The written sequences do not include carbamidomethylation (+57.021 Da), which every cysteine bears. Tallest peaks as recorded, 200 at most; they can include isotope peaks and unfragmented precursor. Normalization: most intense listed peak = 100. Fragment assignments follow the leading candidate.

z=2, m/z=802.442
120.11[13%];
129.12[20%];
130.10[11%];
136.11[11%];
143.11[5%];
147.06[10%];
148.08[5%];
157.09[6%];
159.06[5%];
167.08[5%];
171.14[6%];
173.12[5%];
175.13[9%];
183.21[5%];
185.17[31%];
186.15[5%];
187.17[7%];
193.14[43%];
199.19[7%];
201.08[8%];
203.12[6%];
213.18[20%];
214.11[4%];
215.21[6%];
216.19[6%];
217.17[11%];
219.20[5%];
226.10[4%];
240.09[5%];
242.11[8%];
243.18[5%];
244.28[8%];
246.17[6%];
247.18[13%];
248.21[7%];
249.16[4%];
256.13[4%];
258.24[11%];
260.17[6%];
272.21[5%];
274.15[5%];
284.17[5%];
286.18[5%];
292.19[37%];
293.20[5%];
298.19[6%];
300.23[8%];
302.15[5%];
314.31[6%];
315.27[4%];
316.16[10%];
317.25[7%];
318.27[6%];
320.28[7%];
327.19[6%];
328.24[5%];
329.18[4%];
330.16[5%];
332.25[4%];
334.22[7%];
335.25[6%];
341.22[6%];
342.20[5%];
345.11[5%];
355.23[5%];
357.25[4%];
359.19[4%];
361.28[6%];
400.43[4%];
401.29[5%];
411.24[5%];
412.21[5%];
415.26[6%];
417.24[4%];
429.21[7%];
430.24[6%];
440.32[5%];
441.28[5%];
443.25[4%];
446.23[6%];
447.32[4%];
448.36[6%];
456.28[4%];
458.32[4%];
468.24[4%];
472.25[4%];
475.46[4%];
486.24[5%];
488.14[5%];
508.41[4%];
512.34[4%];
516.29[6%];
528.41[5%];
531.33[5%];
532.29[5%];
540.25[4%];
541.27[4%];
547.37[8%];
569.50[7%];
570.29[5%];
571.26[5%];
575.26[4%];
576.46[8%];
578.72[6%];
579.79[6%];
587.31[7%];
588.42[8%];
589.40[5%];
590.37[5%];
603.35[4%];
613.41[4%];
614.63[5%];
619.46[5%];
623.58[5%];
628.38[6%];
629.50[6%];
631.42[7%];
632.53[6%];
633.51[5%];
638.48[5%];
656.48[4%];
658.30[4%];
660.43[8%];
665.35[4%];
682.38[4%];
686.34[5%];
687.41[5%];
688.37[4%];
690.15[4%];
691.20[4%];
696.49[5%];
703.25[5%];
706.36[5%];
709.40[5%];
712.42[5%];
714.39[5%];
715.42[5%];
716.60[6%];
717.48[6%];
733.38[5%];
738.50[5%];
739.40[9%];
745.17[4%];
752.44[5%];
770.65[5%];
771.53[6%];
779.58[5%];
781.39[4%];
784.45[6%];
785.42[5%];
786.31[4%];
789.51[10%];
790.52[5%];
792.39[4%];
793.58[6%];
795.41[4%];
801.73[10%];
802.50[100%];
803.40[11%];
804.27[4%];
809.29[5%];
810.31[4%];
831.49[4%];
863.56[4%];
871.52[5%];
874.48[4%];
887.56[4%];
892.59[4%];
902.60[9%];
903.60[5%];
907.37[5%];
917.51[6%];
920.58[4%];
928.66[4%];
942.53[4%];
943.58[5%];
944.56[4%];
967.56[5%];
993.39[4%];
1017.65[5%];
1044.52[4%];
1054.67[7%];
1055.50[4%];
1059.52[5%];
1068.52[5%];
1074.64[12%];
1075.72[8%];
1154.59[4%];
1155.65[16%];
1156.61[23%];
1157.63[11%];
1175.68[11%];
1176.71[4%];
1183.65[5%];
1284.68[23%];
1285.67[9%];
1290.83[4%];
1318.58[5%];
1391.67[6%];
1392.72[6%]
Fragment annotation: y1-H2O 129.12, y1 147.06, a2 185.17, b2 213.18, y2 246.17, a3 286.18, b3 314.31, a4 401.29, b4-H2O 411.24, b4 429.21, y4 446.23, b5-H2O 512.34, y5 547.37, b6 587.31, y6 660.43, y7 789.51, y7 iso1 790.52, precursor-H2O²⁺ 793.58, y8 902.60, y8 iso1 903.60, y9 1017.65, y10 1074.64, y10 iso1 1075.72, y11 1175.68, y11 iso1 1176.71, y13 1391.67, y13 iso1 1392.72
First choice: VLTDTGDLEITTVVK
How sure: 99%
Close rivals: none
Formula: C70H122N16O26
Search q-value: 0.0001
Neutral mass: 1602.869 Da

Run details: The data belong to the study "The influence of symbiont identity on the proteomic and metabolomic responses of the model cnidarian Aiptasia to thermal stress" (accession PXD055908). The biological material was derived from Exaiptasia diaphana. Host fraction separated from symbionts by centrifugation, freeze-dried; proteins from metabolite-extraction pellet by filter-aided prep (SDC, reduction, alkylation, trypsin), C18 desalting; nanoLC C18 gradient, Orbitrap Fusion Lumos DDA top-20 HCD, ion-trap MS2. Conditions of this sample: material: host tissue fraction (symbionts removed). The digesting enzyme was trypsin. How were the spectra acquired? On Orbitrap Fusion Lumos, using HCD. Low-resolution MS/MS; allow 0.5 m/z on fragment masses.